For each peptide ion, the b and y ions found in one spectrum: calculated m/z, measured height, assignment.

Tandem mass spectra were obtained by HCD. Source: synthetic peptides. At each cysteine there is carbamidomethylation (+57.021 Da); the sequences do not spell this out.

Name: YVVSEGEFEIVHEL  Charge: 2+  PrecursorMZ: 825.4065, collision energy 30
```text
* 263.139 [999] b2
* 362.207 [110] b3
* 398.203 [480] y3
* 449.239 [30] b4
* 497.272 [190] y4
* 578.282 [10] b5
* 610.356 [90] y5
* 739.398 [60] y6
* 764.346 [20] b7
* 886.467 [110] y7
* 1015.509 [40] y8
* 1072.531 [180] y9
* 1201.573 [80] y10
* 1288.606 [250] y11
* 1387.674 [200] y12
```

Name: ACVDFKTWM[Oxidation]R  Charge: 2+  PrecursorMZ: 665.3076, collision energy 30
```text
* 175.119 [210] y1
* 232.075 [999] b2
* 322.154 [40] y2
* 331.143 [150] b3
* 442.726 [130] y6 2+
* 446.170 [240] b4
* 500.239 [120] y7 2+
* 508.234 [140] y3
* 549.774 [270] y8 2+
* 609.281 [400] y4
* 629.789 [350] y9 2+
* 737.376 [280] y5
* 822.381 [50] b7
* 884.445 [290] y6
* 999.472 [529] y7
* 1098.540 [270] y8
```

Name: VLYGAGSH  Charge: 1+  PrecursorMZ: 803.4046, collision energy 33
```text
* 156.077 [999] y1
* 213.160 [220] b2
* 243.109 [420] y2
* 300.130 [639] y3
* 371.167 [280] y4
* 428.189 [649] y5
* 433.245 [60] b4
* 591.252 [649] y6
* 648.335 [40] b7
* 704.336 [150] y7
```

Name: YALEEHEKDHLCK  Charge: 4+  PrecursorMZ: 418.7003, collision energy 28
```text
* 147.113 [70] y1
* 235.108 [170] b2
* 279.147 [100] y4 2+
* 307.143 [160] y2
* 336.660 [30] y5 2+
* 356.175 [40] y8 3+
* 399.189 [30] y9 3+
* 400.708 [30] y6 2+
* 420.228 [90] y3
* 442.203 [110] y10 3+
* 465.229 [50] y7 2+
* 479.898 [999] y11 3+
* 500.740 [20] b8 2+
* 503.577 [569] y12 3+
* 509.230 [10] b12 3+
* 533.759 [250] y8 2+
* 557.286 [100] y4
* 598.280 [290] y9 2+
* 662.801 [949] y10 2+
* 672.313 [50] y5
* 719.343 [190] y11 2+
* 800.408 [40] y6
* 929.451 [50] y7
```

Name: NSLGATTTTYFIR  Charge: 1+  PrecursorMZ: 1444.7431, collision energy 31
```text
* 175.119 [999] y1
* 288.203 [130] y2
* 315.166 [90] b3
* 435.271 [150] y3
* 443.225 [120] b5
* 544.273 [100] b6
* 598.335 [170] y4
* 699.382 [120] y5
* 800.430 [210] y6
* 901.478 [110] y7
* 1157.547 [100] b11
```

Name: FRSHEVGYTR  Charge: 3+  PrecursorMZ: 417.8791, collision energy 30
```text
* 175.119 [170] y1
* 264.638 [270] b4 2+
* 276.167 [90] y2
* 304.177 [30] b2
* 329.159 [519] b5 2+
* 378.693 [70] b6 2+
* 391.209 [40] b3
* 407.204 [60] b7 2+
* 439.230 [100] y3
* 496.251 [999] y4
* 528.268 [609] b4
* 552.781 [20] y9 2+
* 595.320 [480] y5
* 657.310 [240] b5
* 724.362 [130] y6
* 813.400 [10] b7
```

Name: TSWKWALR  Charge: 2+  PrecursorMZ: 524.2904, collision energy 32
```text
* 175.119 [150] y1
* 189.087 [110] b2
* 288.203 [50] y2
* 337.211 [90] y5 2+
* 359.240 [200] y3
* 375.166 [20] b3
* 430.250 [280] y6 2+
* 473.767 [230] y7 2+
* 503.261 [10] b4
* 545.319 [999] y4
* 673.414 [519] y5
* 689.341 [30] b5
* 760.378 [10] b6
* 859.494 [220] y6
* 946.526 [30] y7
```

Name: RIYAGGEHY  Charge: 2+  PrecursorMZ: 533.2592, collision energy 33
```text
* 182.081 [40] y1
* 270.192 [10] b2
* 319.140 [270] y2
* 433.256 [20] b3
* 442.722 [440] b8 2+
* 448.183 [10] y3
* 504.293 [30] b4
* 561.314 [40] b5
* 562.226 [20] y5
* 618.336 [140] b6
* 633.263 [20] y6
* 747.378 [999] b7
* 796.326 [20] y7
* 884.437 [40] b8
* 909.410 [10] y8
```

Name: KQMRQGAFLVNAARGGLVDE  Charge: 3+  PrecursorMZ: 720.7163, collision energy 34
```text
* 148.060 [999] y1
* 257.161 [48] b2
* 263.087 [952] y2
* 400.713 [238] b7 2+
* 474.248 [666] b8 2+
* 530.790 [666] b9 2+
* 544.302 [95] b4
* 580.324 [143] b10 2+
* 607.330 [714] y12 2+
* 637.345 [95] b11 2+
* 672.361 [48] b5
* 729.382 [48] b6
* 745.384 [95] y7
* 800.420 [285] b7
* 816.421 [285] y8
* 843.454 [238] b16 2+
* 887.458 [428] y9
* 899.997 [523] b17 2+
* 947.488 [381] b8
* 949.531 [333] b18 2+
* 952.494 [143] y18 2+
* 1001.501 [809] y10
* 1007.044 [333] b19 2+
* 1016.523 [143] y19 2+
* 1060.572 [238] b9
* 1100.569 [333] y11
* 1213.654 [95] y12
```

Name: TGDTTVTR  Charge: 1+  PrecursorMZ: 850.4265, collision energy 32
```text
* 175.119 [220] y1
* 274.103 [50] b3
* 276.167 [60] y2
* 375.151 [80] b4
* 476.199 [100] b5
* 476.283 [50] y4
* 575.267 [50] b6
* 577.330 [999] y5
* 692.357 [40] y6
```